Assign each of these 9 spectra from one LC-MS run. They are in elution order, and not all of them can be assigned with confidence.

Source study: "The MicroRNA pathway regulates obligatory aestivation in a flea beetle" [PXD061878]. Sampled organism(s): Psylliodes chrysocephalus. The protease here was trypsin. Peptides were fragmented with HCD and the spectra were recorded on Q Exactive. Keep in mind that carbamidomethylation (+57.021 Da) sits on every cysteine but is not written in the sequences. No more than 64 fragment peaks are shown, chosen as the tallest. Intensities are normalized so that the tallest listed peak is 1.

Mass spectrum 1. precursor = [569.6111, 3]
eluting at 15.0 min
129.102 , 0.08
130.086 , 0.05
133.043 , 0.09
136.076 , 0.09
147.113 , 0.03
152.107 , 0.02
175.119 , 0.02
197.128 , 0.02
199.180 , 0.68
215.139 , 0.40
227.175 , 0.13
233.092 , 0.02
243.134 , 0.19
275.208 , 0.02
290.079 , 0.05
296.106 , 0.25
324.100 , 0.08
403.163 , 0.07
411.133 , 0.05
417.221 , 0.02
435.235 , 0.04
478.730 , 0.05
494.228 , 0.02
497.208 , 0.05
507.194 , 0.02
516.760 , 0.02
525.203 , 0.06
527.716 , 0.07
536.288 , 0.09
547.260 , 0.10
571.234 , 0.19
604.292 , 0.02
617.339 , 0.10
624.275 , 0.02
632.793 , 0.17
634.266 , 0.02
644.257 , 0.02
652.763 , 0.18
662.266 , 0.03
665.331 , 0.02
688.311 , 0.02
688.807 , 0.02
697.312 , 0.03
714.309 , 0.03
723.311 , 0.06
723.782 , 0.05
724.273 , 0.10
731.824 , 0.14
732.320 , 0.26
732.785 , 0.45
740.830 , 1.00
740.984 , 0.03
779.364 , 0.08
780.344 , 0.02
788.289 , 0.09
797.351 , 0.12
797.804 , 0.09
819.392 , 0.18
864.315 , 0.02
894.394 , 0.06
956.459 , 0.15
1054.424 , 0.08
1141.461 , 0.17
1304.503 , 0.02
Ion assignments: 175.119: y1, 417.221: y3, 617.339: y5, 819.392: y7, 956.459: y8, 478.730: y8 2+, 547.260: y9 2+, 632.793: y11 2+, 697.312: y12 2+, 740.830: y13 2+, 227.175: b2, 624.275: y11-NH3 2+, 688.311: y12-H2O 2+, 688.807: y12-NH3 2+, 731.824: y13-H2O 2+, 732.320: y13-NH3 2+, 199.180: a2
Peptide: LISEGNHHSDSINQR
Probability correct: 99%
Precursor mass error: -1.0 ppm; Matched intensity: 45%; Source protein: Spectrin alpha chain (PSYICH_LOCUS6512, A0A9P0G8J2); Protein positions: 1884-1898; Neutral mass: 1705.811 Da

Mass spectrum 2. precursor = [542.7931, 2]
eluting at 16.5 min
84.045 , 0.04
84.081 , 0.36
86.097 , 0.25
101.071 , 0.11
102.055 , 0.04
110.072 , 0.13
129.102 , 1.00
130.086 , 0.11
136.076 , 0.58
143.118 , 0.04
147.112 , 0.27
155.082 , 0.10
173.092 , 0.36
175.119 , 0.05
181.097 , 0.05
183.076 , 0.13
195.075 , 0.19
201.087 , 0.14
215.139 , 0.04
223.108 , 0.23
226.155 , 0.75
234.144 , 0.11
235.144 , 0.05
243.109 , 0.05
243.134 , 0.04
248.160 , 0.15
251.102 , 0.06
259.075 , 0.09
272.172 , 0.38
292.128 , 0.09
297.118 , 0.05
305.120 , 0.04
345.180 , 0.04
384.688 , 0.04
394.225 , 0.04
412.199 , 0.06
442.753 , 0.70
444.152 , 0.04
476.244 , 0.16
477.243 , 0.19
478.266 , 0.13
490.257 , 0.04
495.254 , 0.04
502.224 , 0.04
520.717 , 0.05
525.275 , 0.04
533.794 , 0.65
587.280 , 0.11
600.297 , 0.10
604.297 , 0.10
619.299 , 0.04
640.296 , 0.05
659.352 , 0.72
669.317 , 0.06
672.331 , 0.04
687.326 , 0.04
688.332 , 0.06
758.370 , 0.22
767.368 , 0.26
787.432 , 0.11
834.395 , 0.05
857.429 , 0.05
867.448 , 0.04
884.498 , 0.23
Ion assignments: 147.112: y1, 248.160: y2, 659.352: y5, 394.225: y6 2+, 884.498: y7, 442.753: y7 2+, 478.266: y8 2+, 201.087: b2, 129.102: y1-H2O, 130.086: y1-NH3, 183.076: b2-H2O, 102.055: a1, 173.092: a2, 412.199: int. PWQ, 84.045: immonium E-H2O, 84.081: immonium K-NH3, 101.071: immonium Q
Peptide: EAPKPWQTK
Probability correct: 95%
Precursor mass error: +0.3 ppm; Matched intensity: 43%; Source protein: Uncharacterized protein (PSYICH_LOCUS10658, A0A9P0GFW2); Protein positions: 329-337; Neutral mass: 1083.572 Da
Another precursor seems to contribute: KQDEVSAVYQNQSK (3+), giving 234.144: y2, 476.244: y4, 600.297: b5, 687.326: b6, 758.370: b7, 767.368: y6, 857.429: b8

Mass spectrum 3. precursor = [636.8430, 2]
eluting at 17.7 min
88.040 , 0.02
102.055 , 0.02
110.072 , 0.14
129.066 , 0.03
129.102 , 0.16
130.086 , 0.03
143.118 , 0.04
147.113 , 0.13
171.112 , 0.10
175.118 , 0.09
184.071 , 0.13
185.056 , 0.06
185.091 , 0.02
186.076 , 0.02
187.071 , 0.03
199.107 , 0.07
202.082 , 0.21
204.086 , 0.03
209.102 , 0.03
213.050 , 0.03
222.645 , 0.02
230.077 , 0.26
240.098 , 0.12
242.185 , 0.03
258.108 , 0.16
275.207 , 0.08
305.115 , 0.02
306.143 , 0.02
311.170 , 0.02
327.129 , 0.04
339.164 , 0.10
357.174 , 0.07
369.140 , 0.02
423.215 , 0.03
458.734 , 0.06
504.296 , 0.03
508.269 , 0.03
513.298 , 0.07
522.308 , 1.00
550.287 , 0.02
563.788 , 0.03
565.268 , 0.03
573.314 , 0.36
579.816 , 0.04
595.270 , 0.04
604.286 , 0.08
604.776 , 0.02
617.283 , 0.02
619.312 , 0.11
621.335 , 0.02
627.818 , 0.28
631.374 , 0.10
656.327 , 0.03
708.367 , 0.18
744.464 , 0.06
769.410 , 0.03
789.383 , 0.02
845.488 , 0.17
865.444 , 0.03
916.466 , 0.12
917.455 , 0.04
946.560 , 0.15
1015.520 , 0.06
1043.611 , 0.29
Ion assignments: 147.113: y1, 275.207: y2, 631.374: y5, 744.464: y6, 946.560: y8, 1043.611: y9, 522.308: y9 2+, 579.816: y10 2+, 230.077: b2, 327.129: b3, 563.788: b10 2+, 129.102: y1-H2O, 130.086: y1-NH3, 513.298: y9-H2O 2+, 213.050: b2-NH3, 202.082: a2, 171.112: int. PT-CO, 199.107: int. PT, 242.185: int. LK, 656.327: int. PTTINE, 88.040: immonium D, 102.055: immonium E
Peptide: NDPTTINELKK
Probability correct: 95%
Precursor mass error: -0.5 ppm; Matched intensity: 50%; Source protein: Ras-like GTP-binding protein Rho1 (PSYICH_LOCUS2290, A0A9P0CNA3); Protein positions: 138-148; Neutral mass: 1271.671 Da
Another precursor seems to contribute: EQVAHSAFVER (2+), giving 175.118: y1, 258.108: b2, 357.174: b3, 621.335: y5, 708.367: y6, 916.466: y8

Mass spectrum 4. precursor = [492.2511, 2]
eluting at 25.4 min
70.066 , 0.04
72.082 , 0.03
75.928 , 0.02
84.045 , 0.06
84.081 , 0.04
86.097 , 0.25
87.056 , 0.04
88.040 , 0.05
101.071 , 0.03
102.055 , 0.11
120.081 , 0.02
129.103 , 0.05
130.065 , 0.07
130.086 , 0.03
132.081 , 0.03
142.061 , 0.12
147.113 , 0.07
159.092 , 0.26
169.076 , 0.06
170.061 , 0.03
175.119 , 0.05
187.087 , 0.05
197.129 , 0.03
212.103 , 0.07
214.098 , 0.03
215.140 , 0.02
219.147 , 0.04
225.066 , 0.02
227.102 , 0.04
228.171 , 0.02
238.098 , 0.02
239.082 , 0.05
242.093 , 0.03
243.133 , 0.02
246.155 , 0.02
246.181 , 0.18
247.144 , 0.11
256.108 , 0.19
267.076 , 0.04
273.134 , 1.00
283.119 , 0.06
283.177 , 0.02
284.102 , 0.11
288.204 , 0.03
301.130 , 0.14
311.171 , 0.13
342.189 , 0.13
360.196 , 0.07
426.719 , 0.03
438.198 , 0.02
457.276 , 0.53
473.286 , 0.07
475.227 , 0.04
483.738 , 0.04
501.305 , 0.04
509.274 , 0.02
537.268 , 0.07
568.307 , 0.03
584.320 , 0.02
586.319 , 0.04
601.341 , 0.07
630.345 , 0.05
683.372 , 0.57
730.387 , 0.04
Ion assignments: 147.113: y1, 246.181: y2, 457.276: y4, 586.319: y5, 683.372: y6, 342.189: y6 2+, 301.130: b2, 129.103: y1-H2O, 130.086: y1-NH3, 228.171: y2-H2O, 568.307: y5-H2O, 426.719: y7-NH3 2+, 283.119: b2-H2O, 284.102: b2-NH3, 87.056: a1, 273.134: a2, 483.738: precursor-NH3 2+, 212.103: int. PN, 227.102: int. PE, 311.171: int. PNV, 438.198: int. PEPN, 537.268: int. PEPNV, 70.066: immonium P, 72.082: immonium V, 84.045: immonium E-H2O, 84.081: immonium K-NH3, 102.055: immonium E, 159.092: immonium W
Peptide: NWPEPNVK
Probability correct: 85%
Precursor mass error: +0.4 ppm; Matched intensity: 68%; Source protein: Malic enzyme (PSYICH_LOCUS2611, A0A9P0CCI7); Protein positions: 174-181; Neutral mass: 982.488 Da
Another precursor seems to contribute: KATSIEIEQLNAR (3+), giving 175.119: y1, 246.155: y2, 360.196: y3, 473.286: y4, 501.305: b5, 601.341: y5, 630.345: b6, 730.387: y6

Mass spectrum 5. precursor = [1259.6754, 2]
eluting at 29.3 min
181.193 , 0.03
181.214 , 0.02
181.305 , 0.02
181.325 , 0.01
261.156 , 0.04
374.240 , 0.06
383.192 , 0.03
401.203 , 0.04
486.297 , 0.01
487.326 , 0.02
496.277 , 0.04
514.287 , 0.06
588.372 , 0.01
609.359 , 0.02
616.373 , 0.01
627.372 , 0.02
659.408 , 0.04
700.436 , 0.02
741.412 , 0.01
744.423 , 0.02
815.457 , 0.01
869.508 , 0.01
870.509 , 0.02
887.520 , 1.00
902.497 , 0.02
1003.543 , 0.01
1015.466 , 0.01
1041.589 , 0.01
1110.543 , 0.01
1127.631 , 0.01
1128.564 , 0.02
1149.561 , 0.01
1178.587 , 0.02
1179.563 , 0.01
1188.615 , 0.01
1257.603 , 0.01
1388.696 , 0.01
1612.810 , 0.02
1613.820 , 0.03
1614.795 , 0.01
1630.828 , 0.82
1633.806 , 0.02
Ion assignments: -
Peptide: no peptide assigned
Neutral mass: 2517.336 Da

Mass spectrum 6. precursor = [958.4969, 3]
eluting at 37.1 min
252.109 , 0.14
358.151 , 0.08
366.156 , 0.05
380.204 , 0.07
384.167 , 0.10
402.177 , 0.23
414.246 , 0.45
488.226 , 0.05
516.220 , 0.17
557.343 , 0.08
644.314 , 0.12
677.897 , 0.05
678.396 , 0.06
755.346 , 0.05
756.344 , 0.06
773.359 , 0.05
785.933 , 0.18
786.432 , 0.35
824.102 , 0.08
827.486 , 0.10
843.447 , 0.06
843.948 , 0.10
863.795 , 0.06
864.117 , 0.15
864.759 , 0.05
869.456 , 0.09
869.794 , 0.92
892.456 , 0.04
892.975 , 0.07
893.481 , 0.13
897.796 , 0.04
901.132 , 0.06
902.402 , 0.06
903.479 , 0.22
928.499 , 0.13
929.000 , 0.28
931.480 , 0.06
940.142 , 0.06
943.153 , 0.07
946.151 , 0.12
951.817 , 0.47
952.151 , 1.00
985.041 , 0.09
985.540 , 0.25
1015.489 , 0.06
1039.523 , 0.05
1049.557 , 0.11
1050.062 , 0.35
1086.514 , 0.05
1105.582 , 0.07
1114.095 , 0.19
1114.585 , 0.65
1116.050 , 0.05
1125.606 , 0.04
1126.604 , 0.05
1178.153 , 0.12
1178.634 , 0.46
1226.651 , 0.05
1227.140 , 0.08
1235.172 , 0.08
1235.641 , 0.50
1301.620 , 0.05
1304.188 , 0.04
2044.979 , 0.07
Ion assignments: -
Peptide: none found
Neutral mass: 2872.469 Da

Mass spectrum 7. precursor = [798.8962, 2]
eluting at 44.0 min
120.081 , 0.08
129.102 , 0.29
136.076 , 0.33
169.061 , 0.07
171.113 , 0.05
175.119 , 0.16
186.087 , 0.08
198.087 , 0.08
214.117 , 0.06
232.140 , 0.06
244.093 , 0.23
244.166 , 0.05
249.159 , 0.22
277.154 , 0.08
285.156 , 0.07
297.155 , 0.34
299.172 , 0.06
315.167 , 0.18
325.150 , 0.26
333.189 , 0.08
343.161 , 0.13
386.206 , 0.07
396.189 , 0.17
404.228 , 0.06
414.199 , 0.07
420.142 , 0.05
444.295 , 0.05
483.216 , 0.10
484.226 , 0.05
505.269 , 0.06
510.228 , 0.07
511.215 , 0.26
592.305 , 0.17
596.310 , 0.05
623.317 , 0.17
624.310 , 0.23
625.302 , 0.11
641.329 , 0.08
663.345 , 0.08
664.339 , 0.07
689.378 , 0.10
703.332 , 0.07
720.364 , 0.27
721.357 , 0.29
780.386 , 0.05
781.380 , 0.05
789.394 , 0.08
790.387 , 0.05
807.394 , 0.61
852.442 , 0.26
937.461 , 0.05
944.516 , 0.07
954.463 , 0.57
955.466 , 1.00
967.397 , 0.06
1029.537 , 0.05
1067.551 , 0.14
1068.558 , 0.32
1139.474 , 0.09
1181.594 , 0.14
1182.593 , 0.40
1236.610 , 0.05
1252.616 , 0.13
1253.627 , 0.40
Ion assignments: -
Peptide: no reliable match
Neutral mass: 1595.778 Da
Some peaks fit a peptide that may have been co-isolated: EGGVANLFSGASTATGR (2+), giving 175.119: y1, 232.140: y2, 244.093: b3, 333.189: y3, 343.161: b4, 404.228: y4, 414.199: b5, 505.269: y5, 592.305: y6, 641.329: b7, 663.345: y7, 720.364: y8, 807.394: y9, 954.463: y10, 1067.551: y11, 1181.594: y12

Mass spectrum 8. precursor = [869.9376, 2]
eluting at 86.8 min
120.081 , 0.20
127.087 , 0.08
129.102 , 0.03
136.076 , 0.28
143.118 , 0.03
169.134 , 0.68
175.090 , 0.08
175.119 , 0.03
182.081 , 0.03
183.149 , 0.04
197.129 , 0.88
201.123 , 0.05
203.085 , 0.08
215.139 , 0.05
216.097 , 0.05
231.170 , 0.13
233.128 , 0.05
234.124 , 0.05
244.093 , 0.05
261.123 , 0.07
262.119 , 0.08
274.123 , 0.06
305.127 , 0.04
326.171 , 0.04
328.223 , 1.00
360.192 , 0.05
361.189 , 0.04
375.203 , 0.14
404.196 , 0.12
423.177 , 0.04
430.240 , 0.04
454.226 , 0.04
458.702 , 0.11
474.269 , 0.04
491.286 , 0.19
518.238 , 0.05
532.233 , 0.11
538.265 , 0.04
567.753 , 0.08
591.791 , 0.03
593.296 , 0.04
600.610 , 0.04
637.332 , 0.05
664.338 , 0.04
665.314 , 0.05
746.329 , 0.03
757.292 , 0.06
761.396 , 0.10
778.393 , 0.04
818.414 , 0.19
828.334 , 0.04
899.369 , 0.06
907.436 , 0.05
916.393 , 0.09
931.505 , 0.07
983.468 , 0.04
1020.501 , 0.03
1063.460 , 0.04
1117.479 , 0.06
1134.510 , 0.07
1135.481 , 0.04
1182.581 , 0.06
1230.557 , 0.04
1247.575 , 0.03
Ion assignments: -
Peptide: no reliable match
Neutral mass: 1737.861 Da

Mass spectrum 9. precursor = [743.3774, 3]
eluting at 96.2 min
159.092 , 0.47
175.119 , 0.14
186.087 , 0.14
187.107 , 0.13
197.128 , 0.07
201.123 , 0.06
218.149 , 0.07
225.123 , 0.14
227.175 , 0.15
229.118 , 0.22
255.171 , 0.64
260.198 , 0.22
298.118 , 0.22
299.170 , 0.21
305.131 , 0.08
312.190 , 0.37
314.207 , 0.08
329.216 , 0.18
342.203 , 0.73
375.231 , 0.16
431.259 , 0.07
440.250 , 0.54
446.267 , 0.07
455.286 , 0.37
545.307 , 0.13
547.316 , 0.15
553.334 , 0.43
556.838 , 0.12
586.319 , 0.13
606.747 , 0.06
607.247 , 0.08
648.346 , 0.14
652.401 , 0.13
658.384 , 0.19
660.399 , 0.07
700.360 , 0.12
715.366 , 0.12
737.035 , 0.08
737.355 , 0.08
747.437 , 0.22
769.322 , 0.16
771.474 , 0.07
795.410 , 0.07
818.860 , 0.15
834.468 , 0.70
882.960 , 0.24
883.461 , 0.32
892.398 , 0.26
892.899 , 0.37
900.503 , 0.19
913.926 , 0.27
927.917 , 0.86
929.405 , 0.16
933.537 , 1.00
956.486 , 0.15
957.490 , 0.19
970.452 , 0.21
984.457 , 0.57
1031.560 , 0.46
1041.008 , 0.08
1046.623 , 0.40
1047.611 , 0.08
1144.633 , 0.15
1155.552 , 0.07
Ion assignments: -
Peptide: no confident match
Neutral mass: 2227.110 Da